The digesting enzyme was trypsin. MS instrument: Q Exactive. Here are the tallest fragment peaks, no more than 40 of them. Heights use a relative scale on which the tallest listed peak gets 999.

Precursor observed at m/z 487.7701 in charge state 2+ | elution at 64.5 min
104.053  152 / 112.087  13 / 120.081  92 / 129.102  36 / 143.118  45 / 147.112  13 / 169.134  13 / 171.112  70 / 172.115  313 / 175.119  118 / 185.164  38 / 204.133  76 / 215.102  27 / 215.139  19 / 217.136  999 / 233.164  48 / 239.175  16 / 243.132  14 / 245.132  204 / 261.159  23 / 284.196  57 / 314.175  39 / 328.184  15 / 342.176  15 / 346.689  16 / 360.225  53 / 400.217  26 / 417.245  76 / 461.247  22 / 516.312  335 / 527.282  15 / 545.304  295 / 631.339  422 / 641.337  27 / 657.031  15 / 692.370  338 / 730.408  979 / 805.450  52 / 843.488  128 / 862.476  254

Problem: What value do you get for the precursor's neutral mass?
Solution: Neutral mass = 2 × (m/z − 1.00728) = 973.526 Da.

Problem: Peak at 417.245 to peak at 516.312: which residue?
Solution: The spacing comes out at 99.067. That corresponds to valine (V), residue mass 99.068.

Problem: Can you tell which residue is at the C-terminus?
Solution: R = arginine.

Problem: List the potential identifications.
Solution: MIVDVLER
Reliability: near certain

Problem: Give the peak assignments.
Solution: 104.053 -> immonium M, 112.087 -> immonium R-NH3, 175.119 -> y1, 215.102 -> int. VD, 215.139 -> int. LE-CO, 217.136 -> a2, 243.132 -> int. LE, 245.132 -> b2, 328.184 -> int. IVD, 400.217 -> y3-NH3, 417.245 -> y3, 516.312 -> y4, 631.339 -> y5, 730.408 -> y6, 843.488 -> y7

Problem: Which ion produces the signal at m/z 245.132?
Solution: Peak m/z 245.132 -> b2: the first 2 residues (MI), charge 1+.

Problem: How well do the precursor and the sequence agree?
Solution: The error is -1.0 ppm relative to the theoretical m/z of 487.7706.